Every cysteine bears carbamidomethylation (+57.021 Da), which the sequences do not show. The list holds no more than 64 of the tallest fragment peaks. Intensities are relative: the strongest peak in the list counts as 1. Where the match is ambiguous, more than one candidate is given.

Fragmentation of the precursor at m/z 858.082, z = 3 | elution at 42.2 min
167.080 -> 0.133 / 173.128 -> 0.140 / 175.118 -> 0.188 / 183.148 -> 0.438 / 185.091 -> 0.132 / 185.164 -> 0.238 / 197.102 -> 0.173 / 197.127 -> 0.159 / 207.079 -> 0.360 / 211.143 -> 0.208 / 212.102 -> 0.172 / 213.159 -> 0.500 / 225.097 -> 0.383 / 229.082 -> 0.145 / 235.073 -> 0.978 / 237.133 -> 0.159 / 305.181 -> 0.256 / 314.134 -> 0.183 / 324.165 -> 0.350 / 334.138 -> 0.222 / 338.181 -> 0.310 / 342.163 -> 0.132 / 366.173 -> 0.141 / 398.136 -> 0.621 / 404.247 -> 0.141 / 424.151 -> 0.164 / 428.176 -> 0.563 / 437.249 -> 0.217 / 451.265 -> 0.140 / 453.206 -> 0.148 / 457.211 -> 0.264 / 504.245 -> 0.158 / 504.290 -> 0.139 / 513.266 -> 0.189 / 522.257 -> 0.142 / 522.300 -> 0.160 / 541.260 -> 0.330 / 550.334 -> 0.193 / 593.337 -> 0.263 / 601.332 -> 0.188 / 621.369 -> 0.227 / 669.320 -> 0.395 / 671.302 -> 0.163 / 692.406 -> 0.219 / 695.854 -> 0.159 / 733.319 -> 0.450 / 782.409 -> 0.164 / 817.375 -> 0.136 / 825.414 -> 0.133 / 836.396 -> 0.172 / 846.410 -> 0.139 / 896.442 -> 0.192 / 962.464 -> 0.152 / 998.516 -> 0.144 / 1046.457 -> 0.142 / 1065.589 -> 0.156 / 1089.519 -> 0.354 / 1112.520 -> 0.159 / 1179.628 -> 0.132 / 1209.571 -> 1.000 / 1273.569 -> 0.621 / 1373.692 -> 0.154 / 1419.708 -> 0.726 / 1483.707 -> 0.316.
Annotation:
207.08: a2
235.07: b2
314.13: int PSE
324.17: int SHV
334.14: b3-CH4SO
338.18: int LSH
398.14: b3
424.15: int FEM[+15.9949]
428.18: int PSEN
437.25: int LSHV
451.27: int LLSH
457.21: y3
504.25: int ENIF
522.26: y4-CH4SO
541.26: int PSENI
669.32: y5-CH4SO
733.32: y5
782.41: y6-CH4SO
846.41: y6
896.44: y7-CH4SO
1112.52: y9-CH4SO
1209.57: y10-CH4SO
1273.57: y10
1419.71: y12-CH4SO
1483.71: y12
Proposed sequence: M[+15.9949]SYAALLSHVPIPSENIFEM[+15.9949]YK (fairly high, 90%)
Monoisotopic mass: 2571.2389 Da
Matched intensity: 55%
Protein match: 6-phosphogluconolactonase (pgl, A5FAH5)
Position in protein: 85-106
Measured neutral mass: 2571.224 Da
Residues the ladder does not order: M1-S2, A4-V10, P11-I12, P13-N16, F18-E19, M20-K22

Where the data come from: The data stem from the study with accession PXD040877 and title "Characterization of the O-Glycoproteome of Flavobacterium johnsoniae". The sample analysed here came from Flavobacterium johnsoniae UW101. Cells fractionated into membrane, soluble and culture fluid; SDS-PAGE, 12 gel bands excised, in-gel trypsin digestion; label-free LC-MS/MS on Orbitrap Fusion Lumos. Experimental condition: strain: UW101; material: soluble fraction; extract: SDS-PAGE gel bands, trypsin digest. Digestion of the proteins employed trypsin. Acquisition was done on Orbitrap Fusion Lumos.